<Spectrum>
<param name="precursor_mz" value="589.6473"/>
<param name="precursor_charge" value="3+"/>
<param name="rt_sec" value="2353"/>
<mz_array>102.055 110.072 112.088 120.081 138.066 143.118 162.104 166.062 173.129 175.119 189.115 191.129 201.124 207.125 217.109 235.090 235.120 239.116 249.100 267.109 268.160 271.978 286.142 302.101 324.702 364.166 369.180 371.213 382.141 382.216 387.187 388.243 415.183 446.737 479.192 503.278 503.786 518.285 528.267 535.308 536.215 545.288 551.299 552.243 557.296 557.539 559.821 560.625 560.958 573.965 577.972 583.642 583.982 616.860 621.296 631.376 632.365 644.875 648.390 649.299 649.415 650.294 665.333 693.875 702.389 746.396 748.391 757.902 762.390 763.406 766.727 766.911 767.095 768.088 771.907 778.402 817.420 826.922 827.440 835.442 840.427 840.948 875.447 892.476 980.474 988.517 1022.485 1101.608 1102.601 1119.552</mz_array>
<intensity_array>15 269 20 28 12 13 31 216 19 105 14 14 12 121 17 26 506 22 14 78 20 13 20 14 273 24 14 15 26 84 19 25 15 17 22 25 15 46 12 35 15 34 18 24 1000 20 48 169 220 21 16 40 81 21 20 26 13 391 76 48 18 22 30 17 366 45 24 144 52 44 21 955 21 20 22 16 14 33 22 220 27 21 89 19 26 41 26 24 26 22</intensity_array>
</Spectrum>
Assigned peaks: 102.055 is imm E, 110.072 is imm H, 112.088 is imm R-NH3, 120.081 is imm F, 175.119 is y1, 207.125 is a2, 217.109 is b2-H2O, 235.120 is b2, 239.116 is internal HE-CO, 249.100 is internal HE-H2O, 267.109 is internal HE, 268.160 is y4++, 286.142 is internal DGI, 302.101 is internal EDG, 324.702 is y5++, 364.166 is b3, 371.213 is y3-NH3, 382.216 is y6++, 388.243 is y3, 415.183 is internal EDGI, 446.737 is y7++, 479.192 is b4, 503.278 is y8++, 518.285 is y4-NH3, 535.308 is y4, 536.215 is b5, 551.299 is y9-NH3++, 557.296 is y14+++, 559.821 is y9++, 583.642 is precursor-H2O+++, 583.982 is precursor-H2O+++ isotope, 631.376 is y5-NH3, 644.875 is y11++, 648.390 is y5, 649.299 is b6, 693.875 is y12-NH3++, 702.389 is y12++, 746.396 is y6-NH3, 757.902 is y13-H2O++, 762.390 is b7, 766.911 is y13++, 826.922 is y14-NH3++, 835.442 is y14++, 892.476 is y7, 988.517 is y8-NH3, 1101.608 is y9-NH3, 1119.552 is b10
Candidates, best first:
* PHEDGILLEDIFGRR: almost certain
Modifications: none
Elemental formula: C78H123N23O24
Precursor error: +5.1 ppm
Explained intensity: 79%
Bond coverage: 13 of 14
Precursor neutral mass: 1765.920 Da
Peptide ends: one end was not made by the enzyme
Stretches of unproven order: G13-R14

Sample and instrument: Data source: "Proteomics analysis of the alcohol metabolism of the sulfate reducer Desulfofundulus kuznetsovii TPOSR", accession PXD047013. The sample material stems from Desulfofundulus sp. TPOSR. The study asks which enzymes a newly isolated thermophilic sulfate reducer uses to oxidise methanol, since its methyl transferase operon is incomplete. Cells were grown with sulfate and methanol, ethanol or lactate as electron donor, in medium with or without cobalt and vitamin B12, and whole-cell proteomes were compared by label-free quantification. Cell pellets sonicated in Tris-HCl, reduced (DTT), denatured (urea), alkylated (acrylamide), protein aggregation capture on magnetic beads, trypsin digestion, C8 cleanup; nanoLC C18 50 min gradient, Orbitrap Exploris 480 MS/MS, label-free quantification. Sample conditions: strain: TPOSR (DSM 110707); genome: GCF_011393055.1; material: cells; treatment: lactate (20 mM) as electron donor; time: mid-exponential phase. The protein sample was treated with trypsin for digestion. Recorded with HCD fragmentation (instrument: Orbitrap Exploris 480).